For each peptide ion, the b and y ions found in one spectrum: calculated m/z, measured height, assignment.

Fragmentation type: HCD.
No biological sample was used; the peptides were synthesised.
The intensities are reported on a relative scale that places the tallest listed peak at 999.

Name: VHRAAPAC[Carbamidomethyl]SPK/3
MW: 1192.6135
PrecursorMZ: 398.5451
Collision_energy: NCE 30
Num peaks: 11
147.113 140 y1
232.640 112 b4(2+)
244.166 357 y2
268.159 313 b5(2+)
331.198 117 y3
479.250 100 y9(2+)
491.228 79 y4
535.310 326 b5
547.780 999 y10(2+)
562.265 161 y5
659.318 438 y6

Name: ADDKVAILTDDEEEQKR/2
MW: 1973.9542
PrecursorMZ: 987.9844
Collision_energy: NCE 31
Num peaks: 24
175.119 186 y1
187.071 24 b2
302.098 71 b3
303.214 23 y2
430.193 215 b4
431.272 99 y3
529.262 628 b5
560.315 98 y4
600.299 437 b6
689.358 90 y5
713.383 341 b7
818.400 193 y6
826.467 114 b8
837.439 104 y14(2+)
894.952 94 y15(2+)
927.515 45 b9
933.427 246 y7
1042.542 30 b10
1048.454 209 y8
1149.502 647 y9
1262.586 999 y10
1375.670 432 y11
1446.707 756 y12
1545.776 198 y13

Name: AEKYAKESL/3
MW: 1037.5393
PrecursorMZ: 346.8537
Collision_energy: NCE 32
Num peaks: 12
132.102 842 y1
201.087 296 b2
219.134 284 y2
274.158 98 y5(2+)
282.145 54 b5(2+)
329.182 401 b3
348.177 99 y3
476.271 378 y4
492.245 999 b4
547.309 328 y5
563.282 223 b5
710.372 313 y6

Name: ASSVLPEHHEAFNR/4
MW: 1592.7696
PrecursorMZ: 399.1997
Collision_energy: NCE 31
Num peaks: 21
159.076 106 b2
175.119 88 y1
218.619 9 y3(2+)
246.108 15 b3
289.162 69 y2
345.177 22 b4
379.513 129 y9(3+)
387.188 273 y6(2+)
417.207 22 y10(3+)
436.230 119 y3
455.718 599 y7(2+)
507.267 284 y4
520.239 130 y8(2+)
568.765 999 y9(2+)
625.307 295 y10(2+)
636.310 419 y5
674.841 19 y11(2+)
773.369 561 y6
910.428 141 y7
1039.470 67 y8
1136.523 48 y9

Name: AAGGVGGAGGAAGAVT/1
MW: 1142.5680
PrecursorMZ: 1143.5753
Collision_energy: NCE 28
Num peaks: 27
143.081 5 b2
200.103 14 b3
219.134 9 y2
257.124 74 b4
347.193 23 y4
356.193 104 b5
413.214 83 b6
418.230 60 y5
470.236 201 b7
489.267 34 y6
541.273 378 b8
546.288 60 y7
598.294 258 b9
603.310 273 y8
655.316 491 b10
674.347 115 y9
726.353 918 b11
731.368 150 y10
788.390 469 y11
797.390 841 b12
854.411 437 b13
887.458 60 y12
925.449 999 b14
944.480 71 y13
1001.501 261 y14
1024.517 966 b15
1072.538 17 y15

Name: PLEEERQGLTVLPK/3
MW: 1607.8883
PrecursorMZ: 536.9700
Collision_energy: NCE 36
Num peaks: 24
147.113 190 y1
211.144 174 b2
244.166 999 y2
340.187 47 b3
357.250 88 y3
441.719 17 b7(2+)
456.318 8 y4
469.229 18 b4
470.230 79 b8(2+)
506.319 7 y9(2+)
526.772 82 b9(2+)
557.366 10 y5
570.840 31 y10(2+)
577.296 144 b10(2+)
626.830 17 b11(2+)
635.362 31 y11(2+)
699.883 114 y12(2+)
754.373 8 b6
756.425 91 y13(2+)
882.432 6 b7
939.453 33 b8
1052.537 38 b9
1153.585 75 b10
1252.653 40 b11